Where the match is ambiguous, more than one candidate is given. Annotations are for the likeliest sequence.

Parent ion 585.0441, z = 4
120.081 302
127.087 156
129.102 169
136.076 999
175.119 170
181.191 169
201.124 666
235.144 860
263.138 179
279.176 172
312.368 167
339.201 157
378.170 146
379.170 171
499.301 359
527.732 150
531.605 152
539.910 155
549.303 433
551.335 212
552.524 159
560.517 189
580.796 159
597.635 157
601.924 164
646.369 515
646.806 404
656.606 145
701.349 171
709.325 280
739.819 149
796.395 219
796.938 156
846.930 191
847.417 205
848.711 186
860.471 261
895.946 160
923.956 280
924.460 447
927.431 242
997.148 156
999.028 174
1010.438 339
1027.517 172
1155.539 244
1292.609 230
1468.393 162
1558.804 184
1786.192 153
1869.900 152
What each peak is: 175.12 -> y1, 551.34 -> y4, 927.43 -> y7, 1155.54 -> y9, 1292.61 -> y10, 646.81 -> y10(2+), 796.40 -> y13(2+), 846.93 -> y14(2+), 923.96 -> y16(2+), 263.14 -> b2, 378.17 -> b3, 1869.90 -> b17-H2O, 235.14 -> a2, 580.80 -> precursor-NH3(4+), 120.08 -> F immonium, 136.08 -> Y immonium, 924.46 -> y16(2+) 13C
Proposed sequence: YVDLGPTSLVHEVTC[Carbamidomethyl]DTKFR
ID confidence: 0.99
Formula: C103H161N27O33S
Precursor error: +0.1 ppm
Intensity explained: 43%
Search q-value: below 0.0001
Measured neutral mass: 2336.147 Da
Order not shown by the fragments: Y1-V2, G5-P6, S8-V10, E12-V13, T14-D16, T17-F19
Probably co-isolated: RTIQFVDWC[Carbamidomethyl]PTGFK (3+, m/z 585.63): 499.30 -> b4, 549.30 -> y5, 646.37 -> b5, 1010.44 -> y8

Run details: The sample was prepared from Mus musculus. Recorded for this sample: strain: CD-1 IGS. The enzyme used for digestion was trypsin. Which instrument? Orbitrap Fusion.